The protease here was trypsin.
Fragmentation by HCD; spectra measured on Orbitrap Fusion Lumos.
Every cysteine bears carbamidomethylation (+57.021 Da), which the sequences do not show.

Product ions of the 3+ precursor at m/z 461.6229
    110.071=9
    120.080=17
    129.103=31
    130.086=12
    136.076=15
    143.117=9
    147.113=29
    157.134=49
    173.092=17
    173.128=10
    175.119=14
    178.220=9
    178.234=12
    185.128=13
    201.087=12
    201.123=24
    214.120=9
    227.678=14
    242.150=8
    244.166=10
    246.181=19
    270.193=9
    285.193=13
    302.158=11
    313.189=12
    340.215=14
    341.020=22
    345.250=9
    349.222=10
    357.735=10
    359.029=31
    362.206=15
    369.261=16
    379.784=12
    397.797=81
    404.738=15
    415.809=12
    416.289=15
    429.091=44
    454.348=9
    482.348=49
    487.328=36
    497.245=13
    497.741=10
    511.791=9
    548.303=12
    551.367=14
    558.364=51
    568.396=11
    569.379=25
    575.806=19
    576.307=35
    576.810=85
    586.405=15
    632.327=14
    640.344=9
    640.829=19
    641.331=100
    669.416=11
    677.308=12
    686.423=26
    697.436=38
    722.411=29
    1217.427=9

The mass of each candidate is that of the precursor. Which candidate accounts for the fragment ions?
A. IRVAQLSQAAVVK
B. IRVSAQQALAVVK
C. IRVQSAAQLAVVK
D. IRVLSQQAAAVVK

IRVLSQQAAAVVK, labeled D. Number of matched b and y ions: 9 for A, 7 for B, 7 for C and 16 for D.

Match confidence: confident, 99%
Peak annotations:
y1: 147.113
y2: 246.181
y3: 345.250
y3^2: 173.128
y4: 416.289
y5: 487.328
y5^2: 244.166
y6: 558.364
y7: 686.423
b2: 270.193
b3: 369.261
b4: 482.348
b5: 569.379
b5^2: 285.193
b6: 697.436
b6^2: 349.222
y1-H2O: 129.103
y1-NH3: 130.086
b5-H2O: 551.367
b6-H2O^2: 340.215
b7-NH3^2: 404.738
a4: 454.348
internal AAA: 214.120
internal AAV: 242.150
internal AAAV: 313.189